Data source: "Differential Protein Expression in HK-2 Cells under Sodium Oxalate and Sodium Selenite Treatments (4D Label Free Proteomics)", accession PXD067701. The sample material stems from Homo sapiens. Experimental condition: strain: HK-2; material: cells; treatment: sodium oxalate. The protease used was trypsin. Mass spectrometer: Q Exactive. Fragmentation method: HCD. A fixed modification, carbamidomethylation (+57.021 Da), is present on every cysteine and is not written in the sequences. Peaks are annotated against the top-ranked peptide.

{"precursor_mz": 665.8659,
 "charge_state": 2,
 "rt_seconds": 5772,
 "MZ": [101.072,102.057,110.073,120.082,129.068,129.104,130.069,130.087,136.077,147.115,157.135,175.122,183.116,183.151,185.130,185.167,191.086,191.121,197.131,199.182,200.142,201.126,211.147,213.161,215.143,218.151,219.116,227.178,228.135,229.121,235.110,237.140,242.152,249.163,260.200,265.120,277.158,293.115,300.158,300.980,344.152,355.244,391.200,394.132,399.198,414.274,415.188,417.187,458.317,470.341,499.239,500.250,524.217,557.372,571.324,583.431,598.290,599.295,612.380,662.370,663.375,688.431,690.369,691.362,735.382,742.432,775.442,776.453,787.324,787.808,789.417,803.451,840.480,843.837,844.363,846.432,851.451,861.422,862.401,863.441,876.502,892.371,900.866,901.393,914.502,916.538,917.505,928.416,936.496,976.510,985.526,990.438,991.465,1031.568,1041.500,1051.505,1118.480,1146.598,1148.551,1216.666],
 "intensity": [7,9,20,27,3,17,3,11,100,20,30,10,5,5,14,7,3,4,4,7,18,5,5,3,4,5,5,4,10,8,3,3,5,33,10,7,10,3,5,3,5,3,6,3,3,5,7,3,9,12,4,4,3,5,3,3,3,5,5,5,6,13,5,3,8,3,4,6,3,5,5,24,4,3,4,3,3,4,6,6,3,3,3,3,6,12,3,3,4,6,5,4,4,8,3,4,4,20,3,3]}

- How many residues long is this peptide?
  The peptide has 12 residues.

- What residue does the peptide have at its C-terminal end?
  Arginine (R)

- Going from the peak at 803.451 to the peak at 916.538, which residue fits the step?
  Observed difference: 113.087. Matching residue: leucine or isoleucine (L/I). Residue mass: 113.084.

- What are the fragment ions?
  {"a2": 157.135, "y7": 803.451, "y10": 1146.598, "b2": 185.130, "y6": 688.431, "y8": 916.538, "y1": 175.122, "y4": 458.317, "y9": 1031.568, "b4": 415.188, "internal LDD": 344.152, "y5": 557.372, "b3": 300.158, "internal DMVA": 417.187}

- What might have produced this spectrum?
  ALDDLDMVAIVR
P(correct): 99%
Other possibilities: none

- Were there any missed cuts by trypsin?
  Missed cleavages: none.

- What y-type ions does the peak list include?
  y1, y4, y5, y6, y7, y8, y9 and y10.

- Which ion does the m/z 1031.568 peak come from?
  Ion y9 is the peak at m/z 1031.568: the last 9 residues (DLDMVAIVR), charge 1+.